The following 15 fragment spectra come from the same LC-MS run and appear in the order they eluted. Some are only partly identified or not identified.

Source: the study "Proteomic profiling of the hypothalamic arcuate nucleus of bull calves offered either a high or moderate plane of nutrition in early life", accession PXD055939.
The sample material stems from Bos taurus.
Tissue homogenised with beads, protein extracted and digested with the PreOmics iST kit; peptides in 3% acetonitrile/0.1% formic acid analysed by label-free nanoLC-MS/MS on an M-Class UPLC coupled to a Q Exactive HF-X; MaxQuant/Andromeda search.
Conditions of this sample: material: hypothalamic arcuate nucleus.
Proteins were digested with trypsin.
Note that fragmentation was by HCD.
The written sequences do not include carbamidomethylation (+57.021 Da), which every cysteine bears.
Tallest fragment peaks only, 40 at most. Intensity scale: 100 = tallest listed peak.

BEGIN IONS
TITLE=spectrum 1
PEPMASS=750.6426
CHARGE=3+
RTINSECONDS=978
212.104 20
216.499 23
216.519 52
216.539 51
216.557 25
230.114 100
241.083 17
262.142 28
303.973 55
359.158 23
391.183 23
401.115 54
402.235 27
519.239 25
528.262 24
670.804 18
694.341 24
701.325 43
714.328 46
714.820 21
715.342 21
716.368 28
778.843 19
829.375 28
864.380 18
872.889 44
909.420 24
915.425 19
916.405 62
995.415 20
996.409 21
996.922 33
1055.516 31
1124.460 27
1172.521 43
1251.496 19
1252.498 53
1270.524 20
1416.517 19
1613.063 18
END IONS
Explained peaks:
241.083: b2-H2O
401.115: b3-H2O
402.235: y4
670.804: y12 2+
714.328: y13 2+
778.843: y14 2+
829.375: y15 2+
864.380: y16-NH3 2+
872.889: y16 2+
916.405: y17 2+
996.409: y18 2+
Sequence: EECSSTESTQQEHEDAPGTK, probability 90%

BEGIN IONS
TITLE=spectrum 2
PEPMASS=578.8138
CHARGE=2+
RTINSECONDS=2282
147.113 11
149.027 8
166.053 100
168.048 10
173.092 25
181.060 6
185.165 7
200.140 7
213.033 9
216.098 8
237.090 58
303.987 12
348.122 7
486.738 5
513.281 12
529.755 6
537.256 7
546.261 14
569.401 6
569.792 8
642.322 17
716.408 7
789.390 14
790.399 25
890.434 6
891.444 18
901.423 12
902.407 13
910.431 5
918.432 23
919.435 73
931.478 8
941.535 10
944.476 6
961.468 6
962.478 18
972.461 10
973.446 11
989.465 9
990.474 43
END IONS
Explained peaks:
147.113: y1
216.098: b2
569.401: y5
941.535: y8
Sequence: SQEDQPVIIK, probability 90%

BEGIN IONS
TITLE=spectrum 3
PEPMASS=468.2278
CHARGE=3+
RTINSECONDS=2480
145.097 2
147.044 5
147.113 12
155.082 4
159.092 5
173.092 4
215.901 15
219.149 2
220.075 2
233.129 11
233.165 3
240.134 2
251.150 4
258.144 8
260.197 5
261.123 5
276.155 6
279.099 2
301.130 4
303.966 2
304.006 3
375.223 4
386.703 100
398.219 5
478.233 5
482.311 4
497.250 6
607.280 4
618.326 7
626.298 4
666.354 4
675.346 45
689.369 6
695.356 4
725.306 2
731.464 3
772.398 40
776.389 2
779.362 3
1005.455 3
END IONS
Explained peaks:
147.113: y1
233.165: a2
258.144: y2-H2O
276.155: y2
398.219: b3
478.233: y4
607.280: y5
695.356: b6
779.362: y7
1005.455: y9
Sequence: FLHPEATEAMEK, probability 90%

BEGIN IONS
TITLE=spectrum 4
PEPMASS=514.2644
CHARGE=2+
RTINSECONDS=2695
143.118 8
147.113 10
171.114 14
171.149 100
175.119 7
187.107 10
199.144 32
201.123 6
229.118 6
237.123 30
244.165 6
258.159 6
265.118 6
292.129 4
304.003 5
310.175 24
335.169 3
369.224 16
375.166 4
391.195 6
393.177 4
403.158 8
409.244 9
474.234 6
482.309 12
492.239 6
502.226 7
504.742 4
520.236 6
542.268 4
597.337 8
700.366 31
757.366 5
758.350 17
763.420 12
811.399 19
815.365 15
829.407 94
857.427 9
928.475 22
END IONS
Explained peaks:
147.113: y1
237.123: a2
265.118: b2
474.234: b4-H2O
492.239: b4
763.420: y6
Sequence: TYNINFQK, probability 90%
Likely co-fragmented peptide: VVEGSFVYK, charge 2, m/z 514.28; its peaks: b2 199.144, y2 310.175, y3 409.244, y6 700.366, y7 829.407, y8 928.475

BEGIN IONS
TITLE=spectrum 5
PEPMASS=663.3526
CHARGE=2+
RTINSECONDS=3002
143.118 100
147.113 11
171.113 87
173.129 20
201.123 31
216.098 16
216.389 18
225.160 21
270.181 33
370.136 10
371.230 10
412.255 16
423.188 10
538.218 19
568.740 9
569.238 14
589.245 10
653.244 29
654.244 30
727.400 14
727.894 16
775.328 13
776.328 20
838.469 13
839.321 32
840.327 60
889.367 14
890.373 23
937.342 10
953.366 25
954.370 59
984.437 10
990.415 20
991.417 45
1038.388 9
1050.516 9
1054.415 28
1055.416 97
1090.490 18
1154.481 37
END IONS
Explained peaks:
147.113: y1
201.123: y2-NH3
412.255: y4
838.469: y8
Sequence: TADSISPLEPPAK, probability 90%

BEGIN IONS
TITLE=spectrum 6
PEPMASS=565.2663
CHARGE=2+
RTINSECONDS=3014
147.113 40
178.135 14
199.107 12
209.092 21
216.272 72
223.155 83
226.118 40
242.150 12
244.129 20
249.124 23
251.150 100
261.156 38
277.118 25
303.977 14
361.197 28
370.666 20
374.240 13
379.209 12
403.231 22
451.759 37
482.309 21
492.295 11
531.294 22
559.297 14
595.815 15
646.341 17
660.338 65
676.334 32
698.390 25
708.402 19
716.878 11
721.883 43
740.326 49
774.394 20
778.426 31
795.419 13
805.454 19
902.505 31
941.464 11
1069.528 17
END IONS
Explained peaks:
147.113: y1
244.129: y2-H2O
249.124: a2
277.118: b2
370.666: y6 2+
676.334: y6-CH4SO
740.326: y6
Sequence: EFIPYM(ox)ADK, probability 90%

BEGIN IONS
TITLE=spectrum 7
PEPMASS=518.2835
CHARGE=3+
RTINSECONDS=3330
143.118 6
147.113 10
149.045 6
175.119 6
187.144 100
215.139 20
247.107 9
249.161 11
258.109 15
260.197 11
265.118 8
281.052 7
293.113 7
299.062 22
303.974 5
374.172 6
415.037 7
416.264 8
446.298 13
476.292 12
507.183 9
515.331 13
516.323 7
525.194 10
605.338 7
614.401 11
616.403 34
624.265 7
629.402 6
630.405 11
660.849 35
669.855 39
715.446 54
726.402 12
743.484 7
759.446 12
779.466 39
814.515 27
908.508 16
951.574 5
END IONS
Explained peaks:
175.119: y1
187.144: a2
215.139: b2
416.264: y3
476.292: y8 2+
515.331: y4
525.194: internal EEEH
605.338: y10 2+
614.401: y5
660.849: y11-H2O 2+
669.855: y11 2+
715.446: y6
726.402: y12 2+
814.515: y7
951.574: y8
Sequence: TLEEEHVTVVQLR, probability 99%
Likely co-fragmented peptide: GAEYVASVLK, charge 2, m/z 518.79; its peaks: y1 147.113, b3 258.109, y2 260.197, y4 446.298, y6 616.403, y7 779.466, y8 908.508

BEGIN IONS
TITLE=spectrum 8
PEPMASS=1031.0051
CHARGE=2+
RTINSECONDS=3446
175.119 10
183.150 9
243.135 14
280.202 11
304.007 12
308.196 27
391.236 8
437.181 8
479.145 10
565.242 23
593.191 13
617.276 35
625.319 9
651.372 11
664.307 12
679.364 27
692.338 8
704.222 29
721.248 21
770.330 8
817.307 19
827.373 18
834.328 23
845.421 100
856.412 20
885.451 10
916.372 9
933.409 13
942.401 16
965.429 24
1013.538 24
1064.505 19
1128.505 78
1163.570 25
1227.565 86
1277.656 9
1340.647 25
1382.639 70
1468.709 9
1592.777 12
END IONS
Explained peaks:
243.135: b2
308.196: internal PPI
617.276: y5
651.372: a6
679.364: b6
845.421: y16 2+
856.412: y8
1382.639: y13
1592.777: y15
Sequence: IEEPPIPTAEQPAAPEEDK, probability 90%
Likely co-fragmented peptide: TDM(ox)DNQIVVSDYVQM(ox)DR, charge 2, m/z 1030.95; its peaks: y1 175.119, y3 437.181, b4 479.145, y4 565.242, y5 664.307, b6 721.248, y6 827.373, b7 834.328, y7 942.401, y10 1227.565, y11 1340.647, y12 1468.709

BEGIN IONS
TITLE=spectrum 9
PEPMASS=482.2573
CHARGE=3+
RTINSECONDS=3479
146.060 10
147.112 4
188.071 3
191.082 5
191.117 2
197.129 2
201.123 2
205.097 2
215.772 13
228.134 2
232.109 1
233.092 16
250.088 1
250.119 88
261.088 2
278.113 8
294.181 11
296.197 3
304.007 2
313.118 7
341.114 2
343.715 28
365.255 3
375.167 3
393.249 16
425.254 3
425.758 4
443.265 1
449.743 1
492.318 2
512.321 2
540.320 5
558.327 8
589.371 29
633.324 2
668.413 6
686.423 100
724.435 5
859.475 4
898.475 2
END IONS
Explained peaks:
228.134: b2
449.743: y8 2+
898.475: y8
Sequence: VQTAFGLDTHLSR, probability 60%

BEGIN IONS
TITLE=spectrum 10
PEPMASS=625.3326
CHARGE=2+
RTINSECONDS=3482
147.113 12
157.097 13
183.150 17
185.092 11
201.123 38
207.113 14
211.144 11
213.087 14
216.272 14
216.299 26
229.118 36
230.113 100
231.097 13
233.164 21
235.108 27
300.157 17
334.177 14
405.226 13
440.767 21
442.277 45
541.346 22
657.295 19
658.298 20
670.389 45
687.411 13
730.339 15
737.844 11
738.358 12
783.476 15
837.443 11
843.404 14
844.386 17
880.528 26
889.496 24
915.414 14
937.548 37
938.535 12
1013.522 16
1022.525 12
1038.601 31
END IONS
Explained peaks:
670.389: y6-NH3
687.411: y6
1022.525: y9
Sequence: LNGDYAQLSLR, probability 60%

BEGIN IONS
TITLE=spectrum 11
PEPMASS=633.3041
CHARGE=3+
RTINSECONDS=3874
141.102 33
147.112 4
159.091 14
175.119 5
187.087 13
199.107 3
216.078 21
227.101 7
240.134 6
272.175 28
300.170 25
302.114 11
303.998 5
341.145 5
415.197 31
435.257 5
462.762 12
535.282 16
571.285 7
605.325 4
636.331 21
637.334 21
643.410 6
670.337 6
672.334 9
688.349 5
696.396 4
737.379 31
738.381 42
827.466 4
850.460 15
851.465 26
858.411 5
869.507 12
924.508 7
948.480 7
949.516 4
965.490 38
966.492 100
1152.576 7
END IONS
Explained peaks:
147.112: y1
159.091: imm. W
240.134: b2-H2O
571.285: y5
672.334: y6
858.411: y7
Sequence: EKPQEEPTTWTGYFGK, probability 90%

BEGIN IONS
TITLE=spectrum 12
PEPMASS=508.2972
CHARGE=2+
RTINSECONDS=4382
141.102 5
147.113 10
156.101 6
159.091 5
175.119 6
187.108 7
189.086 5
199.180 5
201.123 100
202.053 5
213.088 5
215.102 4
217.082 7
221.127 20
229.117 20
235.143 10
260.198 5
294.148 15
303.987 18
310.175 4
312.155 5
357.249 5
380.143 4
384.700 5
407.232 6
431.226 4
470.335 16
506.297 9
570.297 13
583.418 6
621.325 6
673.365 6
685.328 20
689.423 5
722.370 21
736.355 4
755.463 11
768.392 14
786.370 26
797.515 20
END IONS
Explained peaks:
147.113: y1
260.198: y2
470.335: y4
583.418: y5
797.515: y7
Sequence: AM(ox)DVLPILK, probability 90%

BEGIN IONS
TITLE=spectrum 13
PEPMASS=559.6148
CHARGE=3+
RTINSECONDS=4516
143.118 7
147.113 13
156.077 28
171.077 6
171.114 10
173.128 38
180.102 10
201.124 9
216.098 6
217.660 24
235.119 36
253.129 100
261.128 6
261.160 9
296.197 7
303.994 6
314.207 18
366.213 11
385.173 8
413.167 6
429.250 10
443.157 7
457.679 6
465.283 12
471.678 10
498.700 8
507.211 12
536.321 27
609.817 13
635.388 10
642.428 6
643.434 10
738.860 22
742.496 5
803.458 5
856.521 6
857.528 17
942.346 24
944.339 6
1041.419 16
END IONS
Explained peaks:
147.113: y1
173.128: a2
201.124: b2
314.207: y3-NH3
609.817: y10 2+
738.860: y12 2+
Sequence: SLEEPREFWGDIAK, probability 60%

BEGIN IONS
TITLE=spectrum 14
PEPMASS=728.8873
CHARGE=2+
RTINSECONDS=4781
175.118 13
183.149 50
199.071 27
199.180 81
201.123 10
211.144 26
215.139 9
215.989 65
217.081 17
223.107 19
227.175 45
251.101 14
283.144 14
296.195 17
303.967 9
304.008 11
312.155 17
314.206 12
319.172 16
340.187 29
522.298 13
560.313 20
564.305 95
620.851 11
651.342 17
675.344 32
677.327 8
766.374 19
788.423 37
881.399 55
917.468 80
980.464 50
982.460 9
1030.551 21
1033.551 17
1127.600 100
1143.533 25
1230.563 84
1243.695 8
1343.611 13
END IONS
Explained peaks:
175.118: y1
183.149: internal LP-CO
199.071: b2-H2O
201.123: internal SL
211.144: internal LP
217.081: b2
312.155: b3-H2O
319.172: y3
340.187: internal PIE
560.313: y5
564.305: y10 2+
620.851: y11 2+
675.344: y6
788.423: y7
917.468: y8
1030.551: y9
1127.600: y10
Sequence: ESLPIEIDQLSGR, probability 99%
Likely co-fragmented peptide: LLSYVDDESFIR, charge 2, m/z 728.87; its peaks: b2 227.175, b3 314.206, y5 651.342, y6 766.374, y7 881.399, y8 980.464, y9 1143.533, y10 1230.563

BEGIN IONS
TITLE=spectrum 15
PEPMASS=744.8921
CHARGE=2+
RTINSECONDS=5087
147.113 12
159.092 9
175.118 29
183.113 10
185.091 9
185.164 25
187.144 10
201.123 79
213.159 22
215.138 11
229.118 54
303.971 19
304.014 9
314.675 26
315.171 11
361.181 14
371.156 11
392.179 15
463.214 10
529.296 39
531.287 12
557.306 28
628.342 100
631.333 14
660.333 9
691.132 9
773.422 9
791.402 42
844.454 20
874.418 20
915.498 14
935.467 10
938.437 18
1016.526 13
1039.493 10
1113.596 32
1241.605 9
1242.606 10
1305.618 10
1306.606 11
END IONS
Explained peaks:
147.113: y1
201.123: a2
229.118: b2
529.296: y5
557.306: y11 2+
660.333: y6
773.422: y7
844.454: y8
915.498: y9
1113.596: y11
Sequence: EVFPTAALMPGVEK, probability 99%
Likely co-fragmented peptide: DLYANNVLSGGTTMYPGIADR, charge 3, m/z 743.36; its peaks: y1 175.118, y3 361.181, b3 392.179, y5 531.287, y6 628.342, y7 791.402